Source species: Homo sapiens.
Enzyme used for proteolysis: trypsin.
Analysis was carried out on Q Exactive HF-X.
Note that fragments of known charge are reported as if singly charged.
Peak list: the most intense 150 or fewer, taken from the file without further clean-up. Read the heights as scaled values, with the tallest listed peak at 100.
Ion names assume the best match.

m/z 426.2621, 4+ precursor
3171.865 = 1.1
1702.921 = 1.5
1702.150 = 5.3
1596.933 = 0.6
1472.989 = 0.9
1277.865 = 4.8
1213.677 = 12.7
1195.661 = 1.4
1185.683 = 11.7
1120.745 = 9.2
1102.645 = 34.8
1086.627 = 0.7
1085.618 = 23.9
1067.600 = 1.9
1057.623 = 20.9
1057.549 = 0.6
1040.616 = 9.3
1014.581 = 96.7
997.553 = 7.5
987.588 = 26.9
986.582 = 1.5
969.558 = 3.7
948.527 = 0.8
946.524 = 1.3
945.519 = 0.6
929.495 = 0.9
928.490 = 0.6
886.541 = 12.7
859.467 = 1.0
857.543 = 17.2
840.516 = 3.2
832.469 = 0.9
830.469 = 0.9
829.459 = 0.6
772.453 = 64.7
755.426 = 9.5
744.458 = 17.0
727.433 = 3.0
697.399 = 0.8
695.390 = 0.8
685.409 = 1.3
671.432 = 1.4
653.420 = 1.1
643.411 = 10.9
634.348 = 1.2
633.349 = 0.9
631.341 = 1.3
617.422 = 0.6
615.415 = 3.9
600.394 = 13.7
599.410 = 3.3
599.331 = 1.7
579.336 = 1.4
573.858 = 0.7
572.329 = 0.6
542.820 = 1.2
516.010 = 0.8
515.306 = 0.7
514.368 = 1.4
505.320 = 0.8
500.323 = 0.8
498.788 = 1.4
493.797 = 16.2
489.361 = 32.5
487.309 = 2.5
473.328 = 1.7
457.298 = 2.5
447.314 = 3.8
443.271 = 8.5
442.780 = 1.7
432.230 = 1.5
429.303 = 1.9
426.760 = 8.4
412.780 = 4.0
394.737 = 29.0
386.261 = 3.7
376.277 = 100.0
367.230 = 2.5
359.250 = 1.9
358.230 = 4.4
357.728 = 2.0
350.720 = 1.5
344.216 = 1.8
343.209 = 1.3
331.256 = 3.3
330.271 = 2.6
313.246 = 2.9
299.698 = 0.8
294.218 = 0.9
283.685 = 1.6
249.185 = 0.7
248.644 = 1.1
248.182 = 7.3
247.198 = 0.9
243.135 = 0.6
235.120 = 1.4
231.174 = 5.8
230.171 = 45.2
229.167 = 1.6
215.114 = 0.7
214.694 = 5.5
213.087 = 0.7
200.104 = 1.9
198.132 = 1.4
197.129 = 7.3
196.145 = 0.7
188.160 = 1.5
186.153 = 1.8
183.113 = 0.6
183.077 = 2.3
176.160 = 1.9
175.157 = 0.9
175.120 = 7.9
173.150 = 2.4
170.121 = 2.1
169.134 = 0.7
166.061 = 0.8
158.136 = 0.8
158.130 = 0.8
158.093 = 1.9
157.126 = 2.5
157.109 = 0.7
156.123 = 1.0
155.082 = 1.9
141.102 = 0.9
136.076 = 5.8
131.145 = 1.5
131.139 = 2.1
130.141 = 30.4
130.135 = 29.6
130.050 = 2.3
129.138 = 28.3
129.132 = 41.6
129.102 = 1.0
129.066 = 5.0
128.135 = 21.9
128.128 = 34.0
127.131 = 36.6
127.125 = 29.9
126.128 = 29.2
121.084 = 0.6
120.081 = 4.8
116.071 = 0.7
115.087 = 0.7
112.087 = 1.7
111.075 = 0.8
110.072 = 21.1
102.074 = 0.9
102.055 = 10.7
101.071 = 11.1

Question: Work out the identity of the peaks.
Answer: y1 (376.277), y2 (489.361), y3 (617.422), b2 (514.368), b3 (643.411), b4 (772.453), b5++ (443.271), b6 (1014.581), b7 (1085.618), b8 (1213.677), y1-NH3 (359.250), y3-H2O (599.410), y3-NH3 (600.394), y4-NH3 (671.432), b4-NH3 (755.426), b6-NH3 (997.553), b6-H2O++ (498.788), b7-H2O (1067.600), b8-H2O (1195.661), a3 (615.415), a4 (744.458), a6 (986.582), a7 (1057.623), a8 (1185.683), int AQ (200.104), int EI (243.135), int K(+229.16)E (487.309), imm. Q (101.071), imm. E (102.055), imm. R-NH3 (112.087), cleaved tag (230.171), reporter (126.128), reporter (127.125), reporter (127.131), reporter (128.128), reporter (128.135), reporter (129.132), reporter (129.138), reporter (130.135), reporter (130.141), reporter (131.139), reporter (131.145), imm. Q 13C (102.074), cleaved tag 13C (231.174), b7 13C (1086.627)

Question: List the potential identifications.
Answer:
* RK(+229.16)EEIEAQIK(+229.16) - 99%

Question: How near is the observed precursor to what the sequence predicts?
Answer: Since the calculated m/z is 426.2620, the error works out to +0.1 ppm.

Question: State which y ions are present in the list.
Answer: y1, y2 and y3.